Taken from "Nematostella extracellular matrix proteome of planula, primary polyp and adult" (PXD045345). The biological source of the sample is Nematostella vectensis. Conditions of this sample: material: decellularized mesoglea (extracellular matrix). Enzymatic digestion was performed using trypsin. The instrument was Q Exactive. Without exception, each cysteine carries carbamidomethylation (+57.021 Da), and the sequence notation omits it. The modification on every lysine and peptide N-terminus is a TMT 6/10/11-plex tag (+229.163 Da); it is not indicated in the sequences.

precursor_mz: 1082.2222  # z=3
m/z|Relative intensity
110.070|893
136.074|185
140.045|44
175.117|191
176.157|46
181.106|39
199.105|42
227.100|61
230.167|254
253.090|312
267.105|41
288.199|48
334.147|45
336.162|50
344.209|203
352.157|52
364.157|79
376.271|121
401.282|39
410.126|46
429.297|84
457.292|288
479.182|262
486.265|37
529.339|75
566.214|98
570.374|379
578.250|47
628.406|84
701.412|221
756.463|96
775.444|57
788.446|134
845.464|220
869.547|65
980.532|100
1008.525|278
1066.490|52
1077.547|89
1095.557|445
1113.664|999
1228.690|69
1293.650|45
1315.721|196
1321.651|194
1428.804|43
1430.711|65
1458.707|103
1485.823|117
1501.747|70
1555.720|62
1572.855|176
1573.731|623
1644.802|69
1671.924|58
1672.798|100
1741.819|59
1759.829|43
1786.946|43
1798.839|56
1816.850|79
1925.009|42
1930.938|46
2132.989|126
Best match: NLIMSGYSPEHDVSGISDPFLQVQIIR (confidence 0.90)
Explained intensity: 91%; Backbone bonds with an ion: 24 of 26; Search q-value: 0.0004; From protein: Clathrin/coatomer adaptor adaptin-like N-terminal domain-containing protein (NEMVEDRAFT_v1g102295, A7S2T7); Residues: 225-251; Taxon: Nematostella vectensis; Order taken from the database: P9-E10, P19-F20
Peak identities: 110.070 [imm H], 136.074 [imm Y], 175.117 [y1], 199.105 [int. PE-CO], 227.100 [int. PE], 230.167 [whole tag], 253.090 [int. HD], 267.105 [int. EH], 288.199 [y2], 344.209 [b1], 352.157 [int. HDV], 364.157 [int. PEH], 401.282 [y3], 429.297 [a2], 457.292 [b2], 479.182 [int. PEHD], 486.265 [int. PFLQ], 529.339 [y4], 570.374 [b3], 578.250 [int. PEHDV], 628.406 [y5], 701.412 [b4], 756.463 [y6], 788.446 [b5], 845.464 [b6], 869.547 [y7], 980.532 [a7], 1008.525 [b7], 1066.490 [b18^2], 1077.547 [b8-H2O], 1095.557 [b8], 1113.664 [y9], 1228.690 [y10], 1293.650 [a10], 1315.721 [y11], 1321.651 [b10], 1428.804 [y12], 1430.711 [a11], 1458.707 [b11], 1485.823 [y13], 1555.720 [b12-H2O], 1572.855 [y14], 1573.731 [b12], 1644.802 [a13], 1671.924 [y15], 1672.798 [b13], 1741.819 [b14-H2O], 1759.829 [b14], 1786.946 [y16], 1798.839 [b15-H2O], 1816.850 [b15]